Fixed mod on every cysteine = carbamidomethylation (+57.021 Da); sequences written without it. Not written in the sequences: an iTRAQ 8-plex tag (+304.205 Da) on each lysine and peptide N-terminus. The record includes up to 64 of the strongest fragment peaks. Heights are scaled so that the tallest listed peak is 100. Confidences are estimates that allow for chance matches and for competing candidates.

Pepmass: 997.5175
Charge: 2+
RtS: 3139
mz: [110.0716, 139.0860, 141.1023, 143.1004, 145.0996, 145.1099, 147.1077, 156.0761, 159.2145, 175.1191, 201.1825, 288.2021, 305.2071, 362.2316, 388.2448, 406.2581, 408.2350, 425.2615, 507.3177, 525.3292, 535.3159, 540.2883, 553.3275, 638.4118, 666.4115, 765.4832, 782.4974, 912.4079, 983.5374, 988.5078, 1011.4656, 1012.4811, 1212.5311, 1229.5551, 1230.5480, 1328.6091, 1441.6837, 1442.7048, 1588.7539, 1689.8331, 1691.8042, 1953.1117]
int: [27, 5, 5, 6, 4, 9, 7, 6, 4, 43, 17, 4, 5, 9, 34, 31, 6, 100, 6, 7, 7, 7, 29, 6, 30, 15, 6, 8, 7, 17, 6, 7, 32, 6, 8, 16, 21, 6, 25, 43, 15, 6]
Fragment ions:
  175.1191 y1
  288.2021 y2
  425.2615 y3
  540.2883 y4
  912.4079 y7
  1011.4656 y8
  1229.5551 y9
  1328.6091 y10
  1441.6837 y11
  1588.7539 y12
  406.2581 b1
  553.3275 b2
  666.4115 b3
  765.4832 b4
  983.5374 b5
  408.2350 y3-NH3
  1212.5311 y9-NH3
  535.3159 b2-H2O
  1689.8331 b11-NH3
  525.3292 a2
  638.4118 a3
  988.5078 parent-H2O 2+
  110.0716 immonium H
  1230.5480 y9 iso1
Top hit: TFLVW(diox)VNEEDHLR
How sure: very likely, 90%
Theoretical neutral mass: 1993.0212 Da
Share of listed intensity explained: 76%
Bond coverage: 10 of 12
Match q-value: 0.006
Taxon: Ctenopharyngodon idella
Measured neutral mass: 1993.020 Da
Order not shown by the fragments: N7-E9

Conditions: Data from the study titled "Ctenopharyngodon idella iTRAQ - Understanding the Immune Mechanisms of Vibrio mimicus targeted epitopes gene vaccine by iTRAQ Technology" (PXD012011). This one is from Ctenopharyngodon idella. Protein extraction, trypsin digestion, iTRAQ 8-plex labelling (119, 121), strong cation exchange fractionation into 12 fractions, C18 desalting, nano-LC-MS/MS. The protease here was trypsin. Acquisition was done on Q Exactive.